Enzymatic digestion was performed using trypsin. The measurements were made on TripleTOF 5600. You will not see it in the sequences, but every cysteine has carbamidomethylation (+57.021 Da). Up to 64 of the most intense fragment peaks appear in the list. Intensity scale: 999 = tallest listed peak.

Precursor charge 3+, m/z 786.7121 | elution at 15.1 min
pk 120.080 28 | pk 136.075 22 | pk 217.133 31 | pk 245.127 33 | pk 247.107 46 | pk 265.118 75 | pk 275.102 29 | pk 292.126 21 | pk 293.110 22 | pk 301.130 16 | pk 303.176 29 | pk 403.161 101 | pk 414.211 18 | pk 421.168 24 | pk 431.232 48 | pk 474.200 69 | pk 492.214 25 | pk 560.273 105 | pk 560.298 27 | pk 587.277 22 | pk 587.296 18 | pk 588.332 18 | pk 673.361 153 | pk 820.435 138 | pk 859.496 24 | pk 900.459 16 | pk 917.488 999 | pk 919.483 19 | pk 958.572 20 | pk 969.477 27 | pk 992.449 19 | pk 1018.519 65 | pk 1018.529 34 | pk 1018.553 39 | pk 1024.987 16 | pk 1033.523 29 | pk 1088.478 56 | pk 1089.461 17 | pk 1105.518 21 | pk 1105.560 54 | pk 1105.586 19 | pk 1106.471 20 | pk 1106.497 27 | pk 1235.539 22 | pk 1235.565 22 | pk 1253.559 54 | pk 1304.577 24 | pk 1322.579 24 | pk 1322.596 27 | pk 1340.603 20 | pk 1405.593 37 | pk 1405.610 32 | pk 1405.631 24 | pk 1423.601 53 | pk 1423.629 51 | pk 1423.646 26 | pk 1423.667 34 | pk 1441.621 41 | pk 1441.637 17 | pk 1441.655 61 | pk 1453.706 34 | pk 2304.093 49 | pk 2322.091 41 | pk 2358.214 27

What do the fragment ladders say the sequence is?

Precursor m/z 786.7121 at 3+ works out to 2357.114 Da neutral mass.

y series, read from the C-terminus, starting from water plus a proton (19.018):
y 303.176: +284.158 = a gap that could be Q + R
y 431.232: +128.056 = Q
y 560.273: +129.041 = E
y 673.361: +113.088 = L/I
y 820.435: +147.074 = F
y 917.488: +97.053 = P
y 1018.529: +101.041 = T
y 1105.560: +87.031 = S
y 1453.706: +348.146 = a stretch of undetermined residues
From: last y ion; to: whole peptide (MH+); difference: 904.42 = a stretch of undetermined residues

Starting from a proton (1.007), the b series reads from the N-terminus:
b2 293.110: +292.103 = a gap that could be E + Y
b3 421.168: +128.058 = Q
b4 492.214: +71.046 = A
b 992.449: +500.235 = a stretch of undetermined residues
b 1106.497: +114.048 = N
b 1253.559: +147.062 = F
b 1340.603: +87.044 = S
b 1441.637: +101.034 = T

The complement of y 1453.706 lies 413.21 from b 492.214: a stretch of undetermined residues
The complement of y 1453.706 lies 87.03 from b 992.449: S

So far the sequence reads [292.103 Da]QA[413.21 Da]SNFSTPFLEQ[284.158 Da], with masses in place of the unread parts. Mass does not tell L from I, so L stands for either.

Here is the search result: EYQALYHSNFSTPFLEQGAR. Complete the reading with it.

292.103: EY, 292.106 by calculation
413.21: LYH, 413.206 by calculation
284.158: GAR, 284.160 by calculation
Total: 2357.108 Da calculated, 2357.114 Da from the precursor.

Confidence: confident, 99%
Fragment ions: 917.488 -> y8, 673.361 -> y6, 820.435 -> y7, 560.273 -> y5, 403.161 -> b3-H2O, 265.118 -> a2, 474.200 -> b4-H2O, 1088.478 -> b9-H2O, 1253.559 -> b10, 1105.560 -> y10, 1423.629 -> b12-H2O, 431.232 -> y4, 1453.706 -> y13, 1018.529 -> y9, 245.127 -> internal PF, 217.133 -> internal PF-CO, 1033.523 -> y18 2+, 303.176 -> y3, 275.102 -> b2-H2O, 120.080 -> F immonium, 1106.497 -> b9, 969.477 -> y17 2+, 492.214 -> b4, 1322.579 -> b11-H2O, 421.168 -> b3, 587.277 -> b5-H2O, 136.075 -> Y immonium, 1235.539 -> b10-H2O, 293.110 -> b2, 1340.603 -> b11, 992.449 -> b8, 414.211 -> y4-NH3, 1441.637 -> b12, 1089.461 -> b9-NH3, 900.459 -> y8-NH3, 301.130 -> internal YH, 1024.987 -> y18-NH3 2+